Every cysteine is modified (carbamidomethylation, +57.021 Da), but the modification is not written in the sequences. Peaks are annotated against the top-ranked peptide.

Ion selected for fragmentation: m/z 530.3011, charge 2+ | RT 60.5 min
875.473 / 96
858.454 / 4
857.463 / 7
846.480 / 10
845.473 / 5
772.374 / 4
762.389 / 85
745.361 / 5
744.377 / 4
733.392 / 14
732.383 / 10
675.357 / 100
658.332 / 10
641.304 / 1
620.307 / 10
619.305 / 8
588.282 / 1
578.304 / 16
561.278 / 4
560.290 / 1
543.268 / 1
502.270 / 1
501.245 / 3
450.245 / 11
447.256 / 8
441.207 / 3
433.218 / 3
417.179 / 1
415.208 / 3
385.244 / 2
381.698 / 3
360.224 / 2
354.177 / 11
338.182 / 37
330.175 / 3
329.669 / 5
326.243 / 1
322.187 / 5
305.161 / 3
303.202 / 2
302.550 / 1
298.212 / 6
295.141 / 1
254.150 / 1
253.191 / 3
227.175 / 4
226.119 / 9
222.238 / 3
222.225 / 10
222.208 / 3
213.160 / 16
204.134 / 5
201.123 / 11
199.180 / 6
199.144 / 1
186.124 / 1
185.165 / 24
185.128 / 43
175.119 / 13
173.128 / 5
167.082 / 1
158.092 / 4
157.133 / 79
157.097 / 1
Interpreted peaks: y1 +R = 175.119; y2 +F = 322.187; y3 +Q = 450.245; y4 +Q = 578.304; y5 +P = 675.357; y5++ = 338.182; y6 +S = 762.389; y6++ = 381.698; y7 +L = 875.473; b2 +AI = 185.128; b3 +L = 298.212; b4 +S = 385.244; y1-NH3 = 158.092; y2-NH3 = 305.161; y3-NH3 = 433.218; y4-H2O = 560.290; y4-NH3 = 561.278; y5-NH3 = 658.332; y5-NH3++ = 329.669; y6-H2O = 744.377; y6-NH3 = 745.361; y7-H2O = 857.463; y7-NH3 = 858.454; a2 = 157.133; int(LS-CO) = 173.128; int(IL-CO) = 199.180; int(LS) = 201.123; int(PQ) = 226.119; int(IL) = 227.175; int(PQQ) = 354.177; int(SPQQ) = 441.207; int(PQQF) = 501.245
Best candidate: AILSPQQFR, confident
Calculated monoisotopic mass: 1058.5873 Da | Precursor error: +0.3 ppm | Protein: Peptide-methionine (R)-S-oxide reductase (KK1_029860, A0A151S101) | Protein positions: 84-92 | Taxon: Cajanus cajan | Observed mass: 1058.588 Da | Residues whose order the peaks leave open: A1-I2

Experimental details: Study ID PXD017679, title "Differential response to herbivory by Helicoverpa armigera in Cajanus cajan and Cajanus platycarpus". Source organism: Cajanus cajan. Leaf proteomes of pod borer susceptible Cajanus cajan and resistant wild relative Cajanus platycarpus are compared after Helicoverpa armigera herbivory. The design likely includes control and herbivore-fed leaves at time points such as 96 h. Experimental condition: material: leaf. The proteins underwent trypsin digestion. The measurements were made on Q Exactive HF.